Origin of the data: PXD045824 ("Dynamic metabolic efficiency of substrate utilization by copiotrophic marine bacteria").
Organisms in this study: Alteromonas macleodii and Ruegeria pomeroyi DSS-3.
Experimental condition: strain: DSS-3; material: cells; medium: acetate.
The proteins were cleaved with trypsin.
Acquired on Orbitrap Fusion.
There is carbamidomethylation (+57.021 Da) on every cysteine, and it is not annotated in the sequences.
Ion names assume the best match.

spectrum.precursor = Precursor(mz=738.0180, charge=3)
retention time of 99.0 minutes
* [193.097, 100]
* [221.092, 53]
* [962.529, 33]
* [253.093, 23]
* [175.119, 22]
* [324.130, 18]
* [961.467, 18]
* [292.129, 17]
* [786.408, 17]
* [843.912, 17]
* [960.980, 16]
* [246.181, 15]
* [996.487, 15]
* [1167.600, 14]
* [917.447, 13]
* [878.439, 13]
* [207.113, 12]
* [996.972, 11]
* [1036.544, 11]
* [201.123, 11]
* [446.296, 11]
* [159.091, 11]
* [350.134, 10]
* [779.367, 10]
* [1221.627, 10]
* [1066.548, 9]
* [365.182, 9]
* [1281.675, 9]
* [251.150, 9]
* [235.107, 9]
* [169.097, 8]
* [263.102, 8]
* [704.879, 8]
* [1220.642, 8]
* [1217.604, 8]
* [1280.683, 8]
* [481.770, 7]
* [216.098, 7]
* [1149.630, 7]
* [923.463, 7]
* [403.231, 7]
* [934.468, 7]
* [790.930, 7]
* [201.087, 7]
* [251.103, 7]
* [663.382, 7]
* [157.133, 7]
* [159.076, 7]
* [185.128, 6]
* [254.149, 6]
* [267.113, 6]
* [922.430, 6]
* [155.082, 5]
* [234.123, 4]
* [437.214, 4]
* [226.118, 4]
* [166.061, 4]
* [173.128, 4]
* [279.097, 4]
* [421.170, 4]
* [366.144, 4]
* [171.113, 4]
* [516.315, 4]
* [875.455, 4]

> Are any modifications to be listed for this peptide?
The answer is no.

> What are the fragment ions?
y2: 246.18
y4: 446.30
y9: 1066.55
y10: 1167.60
y11: 1280.68
y12++: 704.88
y13++: 786.41
y14++: 843.91
y15++: 917.45
y17++: 996.49
b2: 221.09
b3: 292.13
a2: 193.10
int(AS): 159.08
int(SL-CO): 173.13
int(SL): 201.12
int(YA-CO): 207.11
int(YA): 235.11
int(DY-CO): 251.10
int(FD): 263.10
int(DY): 279.10
int(SFD): 350.13
int(ASFD): 421.17

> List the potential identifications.
* GYASFDYQLTGYREDSLVK	probable, 90%

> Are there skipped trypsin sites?
Number missed: 1, directly after R13.

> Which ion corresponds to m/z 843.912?
For m/z 843.912, the assignment is y14++: the last 14 residues (DYQLTGYREDSLVK), charge 2+.

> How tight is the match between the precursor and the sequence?
Compared with the calculated m/z (738.0234), the error amounts to -7.3 ppm.